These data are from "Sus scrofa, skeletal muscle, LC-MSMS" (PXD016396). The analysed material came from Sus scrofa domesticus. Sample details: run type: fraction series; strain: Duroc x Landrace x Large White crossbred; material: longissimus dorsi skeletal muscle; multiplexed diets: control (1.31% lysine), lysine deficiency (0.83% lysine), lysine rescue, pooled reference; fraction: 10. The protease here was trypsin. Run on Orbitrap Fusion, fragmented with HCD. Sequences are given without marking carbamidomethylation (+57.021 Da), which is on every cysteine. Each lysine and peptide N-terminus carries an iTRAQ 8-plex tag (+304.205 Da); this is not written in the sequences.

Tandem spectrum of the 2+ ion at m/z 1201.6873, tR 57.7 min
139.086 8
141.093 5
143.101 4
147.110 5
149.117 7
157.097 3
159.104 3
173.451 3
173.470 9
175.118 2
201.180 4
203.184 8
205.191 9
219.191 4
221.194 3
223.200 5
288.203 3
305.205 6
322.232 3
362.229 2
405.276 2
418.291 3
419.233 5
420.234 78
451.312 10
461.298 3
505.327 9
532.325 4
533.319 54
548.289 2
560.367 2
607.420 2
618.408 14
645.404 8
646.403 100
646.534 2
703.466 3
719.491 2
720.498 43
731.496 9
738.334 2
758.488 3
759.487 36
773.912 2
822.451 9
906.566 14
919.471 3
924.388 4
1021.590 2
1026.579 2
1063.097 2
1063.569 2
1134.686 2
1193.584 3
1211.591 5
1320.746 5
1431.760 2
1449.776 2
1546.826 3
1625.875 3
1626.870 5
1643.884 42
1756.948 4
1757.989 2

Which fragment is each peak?
420.23: b1, 451.31: y1, 505.33: a2, 533.32: b2, 607.42: y2, 618.41: a3, 646.40: b3, 703.47: y3-NH3, 720.50: y3, 731.50: a4, 759.49: b4, 773.91: y11^2+, 822.45: y12^2+, 906.57: y5, 1021.59: y6, 1134.69: y7, 1320.75: y9, 1431.76: y10-H2O, 1449.78: y10, 1546.83: y11, 1625.88: y12-H2O, 1626.87: y12-NH3, 1643.88: y12, 1756.95: y13

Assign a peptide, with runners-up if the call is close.
DILIPPEGELDADLRK 99%

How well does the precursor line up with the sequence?
Expected m/z 1201.6912; deviation -3.2 ppm.

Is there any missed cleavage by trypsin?
1 missed, following R15.